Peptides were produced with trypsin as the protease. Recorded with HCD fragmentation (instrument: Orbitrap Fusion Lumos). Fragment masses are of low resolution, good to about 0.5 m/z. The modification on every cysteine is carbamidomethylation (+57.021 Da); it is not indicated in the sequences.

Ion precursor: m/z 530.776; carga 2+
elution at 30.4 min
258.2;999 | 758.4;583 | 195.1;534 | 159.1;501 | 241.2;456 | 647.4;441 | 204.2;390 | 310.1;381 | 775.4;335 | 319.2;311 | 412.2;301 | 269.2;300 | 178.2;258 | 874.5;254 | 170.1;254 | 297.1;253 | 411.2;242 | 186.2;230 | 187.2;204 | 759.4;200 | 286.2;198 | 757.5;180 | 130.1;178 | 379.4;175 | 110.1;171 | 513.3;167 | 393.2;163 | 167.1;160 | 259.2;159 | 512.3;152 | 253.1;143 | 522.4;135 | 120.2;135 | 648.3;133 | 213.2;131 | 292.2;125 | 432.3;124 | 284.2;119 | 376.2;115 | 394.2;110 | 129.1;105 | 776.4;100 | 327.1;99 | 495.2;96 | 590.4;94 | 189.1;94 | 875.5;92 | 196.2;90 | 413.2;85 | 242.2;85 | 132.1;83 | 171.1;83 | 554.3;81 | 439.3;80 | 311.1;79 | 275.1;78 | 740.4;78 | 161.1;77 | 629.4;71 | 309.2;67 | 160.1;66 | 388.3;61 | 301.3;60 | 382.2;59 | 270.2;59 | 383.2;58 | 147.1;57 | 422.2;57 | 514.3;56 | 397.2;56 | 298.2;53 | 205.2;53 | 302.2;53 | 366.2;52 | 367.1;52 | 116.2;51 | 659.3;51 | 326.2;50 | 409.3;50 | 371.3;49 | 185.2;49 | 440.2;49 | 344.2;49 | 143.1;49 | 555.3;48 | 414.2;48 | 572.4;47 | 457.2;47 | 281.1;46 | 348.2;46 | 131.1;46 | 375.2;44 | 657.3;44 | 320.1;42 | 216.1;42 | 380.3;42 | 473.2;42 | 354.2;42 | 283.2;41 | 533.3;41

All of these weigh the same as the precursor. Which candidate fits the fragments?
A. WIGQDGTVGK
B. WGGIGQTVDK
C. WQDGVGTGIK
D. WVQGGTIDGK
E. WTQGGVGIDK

Answer: D

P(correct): 0.99
Marked peaks:
y1-H2O: 129.1
y1-NH3: 130.1
y1: 147.1
y2-H2O: 186.2
y2: 204.2
a2: 258.2
b2: 286.2
y3-H2O: 301.3
y3: 319.2
y8++: 388.3
b3-NH3: 397.2
y4: 432.3
y5: 533.3
y6-H2O: 572.4
y6: 590.4
y7: 647.4
y7 isotope: 648.3
y8-H2O: 757.5
y8-NH3: 758.4
y8-NH3 isotope: 759.4
y8: 775.4
y8 isotope: 776.4
y9: 874.5
y9 isotope: 875.5